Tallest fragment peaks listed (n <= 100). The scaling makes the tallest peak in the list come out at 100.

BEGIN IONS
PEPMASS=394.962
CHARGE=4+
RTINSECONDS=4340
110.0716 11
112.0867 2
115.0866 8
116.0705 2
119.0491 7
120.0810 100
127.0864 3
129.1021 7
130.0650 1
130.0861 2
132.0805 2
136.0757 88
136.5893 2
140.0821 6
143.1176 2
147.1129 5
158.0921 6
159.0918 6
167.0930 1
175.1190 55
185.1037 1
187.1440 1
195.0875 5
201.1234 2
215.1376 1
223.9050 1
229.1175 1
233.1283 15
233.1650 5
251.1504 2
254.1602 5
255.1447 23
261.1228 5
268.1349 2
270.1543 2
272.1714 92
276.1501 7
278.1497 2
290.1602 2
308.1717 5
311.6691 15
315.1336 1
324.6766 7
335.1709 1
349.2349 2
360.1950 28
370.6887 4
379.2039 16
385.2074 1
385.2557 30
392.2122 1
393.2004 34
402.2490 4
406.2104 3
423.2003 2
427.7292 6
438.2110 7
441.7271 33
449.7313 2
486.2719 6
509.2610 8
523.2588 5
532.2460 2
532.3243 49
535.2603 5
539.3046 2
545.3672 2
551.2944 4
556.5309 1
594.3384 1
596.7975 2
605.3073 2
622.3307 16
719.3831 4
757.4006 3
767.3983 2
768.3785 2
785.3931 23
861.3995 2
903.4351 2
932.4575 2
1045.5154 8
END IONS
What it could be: {"KDGHLAYPYFIPR": 0.99}
Calculated mass: 1575.8198 Da
Matched intensity: 78%
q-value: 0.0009
Peptide ends: one end was not made by the enzyme
Order taken from the database: K1-H4
What each peak is: Imm-H 110.07, Imm-R-NH3 112.09, Imm-F 120.08, Imm-Y 136.08, y2++ 136.59, y1-NH3 158.09, int. GH-CO 167.09, y1 175.12, int. GH 195.09, int. YP-CO 233.13, int. HL 251.15, y2-H2O 254.16, y2-NH3 255.14, int. YP 261.12, y2 272.17, b5++ 276.15, int. GHL 308.17, b6++ 311.67, y3 385.26, b7++ 393.20, int. DGHL 423.20, b4 438.21, b8++ 441.73, b9++ 523.26, y4 532.32, b5 551.29, a6 594.34, b10++ 596.80, b6-NH3 605.31, b6 622.33, a7 757.40, b7 785.39, b9 1045.52

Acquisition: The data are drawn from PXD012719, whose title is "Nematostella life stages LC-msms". Sample from Nematostella vectensis. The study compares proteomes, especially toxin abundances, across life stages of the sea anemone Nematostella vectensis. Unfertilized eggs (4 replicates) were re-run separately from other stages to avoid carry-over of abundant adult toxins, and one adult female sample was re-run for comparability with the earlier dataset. Enzyme: trypsin. Fragment spectra were generated by HCD and measured on Q Exactive.